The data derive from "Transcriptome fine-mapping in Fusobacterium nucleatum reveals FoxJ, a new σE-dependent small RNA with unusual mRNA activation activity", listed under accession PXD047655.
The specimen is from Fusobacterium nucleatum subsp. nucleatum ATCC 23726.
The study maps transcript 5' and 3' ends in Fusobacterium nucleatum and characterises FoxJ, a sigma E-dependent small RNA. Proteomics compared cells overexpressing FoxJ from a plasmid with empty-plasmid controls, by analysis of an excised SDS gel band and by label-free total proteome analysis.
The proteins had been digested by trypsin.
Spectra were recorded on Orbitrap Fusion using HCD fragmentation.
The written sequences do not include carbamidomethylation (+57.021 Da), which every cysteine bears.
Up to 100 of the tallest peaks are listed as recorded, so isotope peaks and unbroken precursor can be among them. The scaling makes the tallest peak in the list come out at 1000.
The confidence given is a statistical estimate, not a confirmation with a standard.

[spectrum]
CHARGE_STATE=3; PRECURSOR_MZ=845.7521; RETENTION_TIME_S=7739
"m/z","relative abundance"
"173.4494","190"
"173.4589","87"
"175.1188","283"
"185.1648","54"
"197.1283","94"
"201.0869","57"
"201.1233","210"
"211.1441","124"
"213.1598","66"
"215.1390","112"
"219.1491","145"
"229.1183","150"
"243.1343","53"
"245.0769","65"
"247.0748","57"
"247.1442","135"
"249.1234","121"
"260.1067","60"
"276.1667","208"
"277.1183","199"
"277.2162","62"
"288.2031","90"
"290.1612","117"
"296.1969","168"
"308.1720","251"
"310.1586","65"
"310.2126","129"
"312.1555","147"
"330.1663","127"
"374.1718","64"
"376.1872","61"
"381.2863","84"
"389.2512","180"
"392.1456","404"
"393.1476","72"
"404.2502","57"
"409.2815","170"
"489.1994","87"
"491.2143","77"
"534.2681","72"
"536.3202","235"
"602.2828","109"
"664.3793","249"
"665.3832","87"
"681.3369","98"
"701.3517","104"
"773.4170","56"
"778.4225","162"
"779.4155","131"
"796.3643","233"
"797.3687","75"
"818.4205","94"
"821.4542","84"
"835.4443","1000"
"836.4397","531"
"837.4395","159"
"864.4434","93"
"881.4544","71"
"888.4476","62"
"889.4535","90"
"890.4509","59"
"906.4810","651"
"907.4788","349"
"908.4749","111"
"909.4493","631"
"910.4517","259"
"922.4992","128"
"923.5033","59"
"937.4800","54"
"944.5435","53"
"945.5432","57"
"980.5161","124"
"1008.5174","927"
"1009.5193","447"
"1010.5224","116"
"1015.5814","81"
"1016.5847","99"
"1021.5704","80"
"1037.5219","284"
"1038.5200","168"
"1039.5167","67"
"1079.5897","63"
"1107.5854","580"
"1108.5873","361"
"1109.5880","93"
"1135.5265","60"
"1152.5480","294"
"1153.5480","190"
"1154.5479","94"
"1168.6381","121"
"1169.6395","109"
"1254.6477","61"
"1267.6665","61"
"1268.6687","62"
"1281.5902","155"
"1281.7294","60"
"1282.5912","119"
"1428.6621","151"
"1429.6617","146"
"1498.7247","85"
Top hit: GIHPEFDLVVFEDMAGNQFLTR
Assignment confidence: very strong, 99%
PTMs: none
Formula: C115H171N29O34S
Calculated mass: 2534.2264 Da
Cleavages seen: 18 of 21
Source protein: Large ribosomal subunit protein bL31 (rpmE, Q8RG36)
Organism: Fusobacterium nucleatum
Neutral mass: 2534.234 Da
Stretches of unproven order: G1-H3, P4-E5
What each peak is:
175.1188	y1
185.1648	internal LV-CO
197.1283	internal LT-H2O
201.1233	internal DL-CO
213.1598	internal LV
215.1390	internal LT
219.1491	internal VF-CO
229.1183	internal DL
245.0769	internal ED
247.0748	internal DM
247.1442	internal VF
249.1234	internal EF-CO
260.1067	internal MAG
276.1667	y2
277.1183	internal EF
290.1612	b3-H2O
308.1720	b3
374.1718	internal PEF
376.1872	internal FDL
389.2512	y3
392.1456	internal EFD
393.1476	internal EFD isotope
489.1994	internal PEFD
491.2143	internal VFED
534.2681	b5
536.3202	y4
602.2828	internal PEFDL
664.3793	y5
665.3832	y5 isotope
681.3369	b6
701.3517	internal PEFDLV
778.4225	y6
796.3643	b7
797.3687	b7 isotope
818.4205	y7-NH3
835.4443	y7
881.4544	a8
889.4535	y8-NH3
890.4509	y8-NH3 isotope
906.4810	y8
907.4788	y8 isotope
908.4749	y8 2nd isotope
909.4493	b8
910.4517	b8 isotope
980.5161	a9
1008.5174	b9
1009.5193	b9 isotope
1010.5224	b9 2nd isotope
1037.5219	y9
1038.5200	y9 isotope
1039.5167	y9 2nd isotope
1079.5897	a10
1107.5854	b10
1108.5873	b10 isotope
1109.5880	b10 2nd isotope
1135.5265	y10-NH3
1152.5480	y10
1153.5480	y10 isotope
1154.5479	y10 2nd isotope
1254.6477	b11
1281.5902	y11
1282.5912	y11 isotope
1428.6621	y12
1429.6617	y12 isotope
1498.7247	b13
Apparently also in the isolation window: LPVVLFVTGGGFVGSLK [z=2] - b2 211.1441, b3 310.2126, y4 404.2502, b4 409.2815, y9 821.4542, y10 922.4992, y11 1021.5704, y12 1168.6381, y13 1281.7294